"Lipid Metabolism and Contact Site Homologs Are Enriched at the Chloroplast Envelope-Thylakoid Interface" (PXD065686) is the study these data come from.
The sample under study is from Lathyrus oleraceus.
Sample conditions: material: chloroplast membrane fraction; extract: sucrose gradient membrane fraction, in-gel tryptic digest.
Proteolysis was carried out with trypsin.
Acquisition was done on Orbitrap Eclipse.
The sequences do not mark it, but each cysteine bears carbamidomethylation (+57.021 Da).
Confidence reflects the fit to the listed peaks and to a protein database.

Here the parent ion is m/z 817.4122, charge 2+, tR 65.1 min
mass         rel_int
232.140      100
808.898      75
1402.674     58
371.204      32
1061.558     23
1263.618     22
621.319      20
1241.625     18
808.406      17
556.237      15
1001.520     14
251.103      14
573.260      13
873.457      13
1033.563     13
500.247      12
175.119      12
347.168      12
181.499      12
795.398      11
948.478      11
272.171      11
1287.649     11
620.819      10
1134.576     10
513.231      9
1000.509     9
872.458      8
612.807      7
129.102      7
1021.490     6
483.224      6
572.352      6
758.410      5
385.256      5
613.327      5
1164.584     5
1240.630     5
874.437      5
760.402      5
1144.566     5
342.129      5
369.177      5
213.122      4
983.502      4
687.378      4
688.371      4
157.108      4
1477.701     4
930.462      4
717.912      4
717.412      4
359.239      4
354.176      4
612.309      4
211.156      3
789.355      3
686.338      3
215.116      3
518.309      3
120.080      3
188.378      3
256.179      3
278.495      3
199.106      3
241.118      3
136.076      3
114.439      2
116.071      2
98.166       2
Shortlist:
#1 RVDELFSTIPEDGR: very strong
Modifications: none; Monoisotopic mass: 1632.8107 Da; Precursor mass error: -0.6 ppm; Intensity explained: 65%; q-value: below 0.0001; From protein: NAD(P)-binding domain-containing protein (KIW84_075688, A0A9D4ZZT6); Residues: 343-356; Residues the ladder does not order: S7-T8, P10-E11
Peaks accounted for: 175.12 -> y1, 232.14 -> y2, 347.17 -> y3, 573.26 -> y5, 686.34 -> y6, 874.44 -> y8, 1021.49 -> y9, 1134.58 -> y10, 1263.62 -> y11, 1477.70 -> y13, 256.18 -> b2, 371.20 -> b3, 500.25 -> b4, 613.33 -> b5, 760.40 -> b6, 948.48 -> b8, 1061.56 -> b9, 1287.65 -> b11, 1402.67 -> b12, 157.11 -> y1-H2O, 215.12 -> y2-NH3, 556.24 -> y5-NH3, 354.18 -> b3-NH3, 483.22 -> b4-NH3, 930.46 -> b8-H2O, 1033.56 -> a9, 808.41 -> prec-H2O++, 808.90 -> prec-NH3++, 342.13 -> int PED, 120.08 -> imm. F